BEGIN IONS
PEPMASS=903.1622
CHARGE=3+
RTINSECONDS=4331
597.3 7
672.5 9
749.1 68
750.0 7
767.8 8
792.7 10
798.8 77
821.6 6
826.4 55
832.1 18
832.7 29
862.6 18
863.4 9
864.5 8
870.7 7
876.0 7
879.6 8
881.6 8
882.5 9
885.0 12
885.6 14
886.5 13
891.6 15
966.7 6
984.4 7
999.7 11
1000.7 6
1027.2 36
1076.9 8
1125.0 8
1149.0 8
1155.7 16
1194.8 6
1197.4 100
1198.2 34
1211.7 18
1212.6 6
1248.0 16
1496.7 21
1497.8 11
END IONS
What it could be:
#1 VNTPGSVSEIKVPEN[Deamidated]GVLTILVSPEK: 95%
Modifications: deamidation on N15; Elemental formula: C120H203N29O41; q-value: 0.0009
Marked peaks: y6 672.5 | y14²⁺ 749.1 | y15²⁺ or y23³⁺ 798.8 | y16²⁺ 862.6 | b10 984.4 | y9 999.7 | y9 isotope 1000.7 | y19²⁺ 1027.2 | y20²⁺ 1076.9 | b22²⁺ 1125.0 | y22²⁺ 1149.0 | y11 1155.7 | b12-NH3 1194.8 | y23²⁺ 1197.4 | b12 1211.7 | b12 isotope 1212.6 | y24²⁺ 1248.0 | y14 1496.7 | y14 isotope 1497.8

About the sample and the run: Digestion: trypsin. Fragment spectra were generated by CID and measured on LTQ Orbitrap Velos. Fragment tolerance: 0.5 m/z.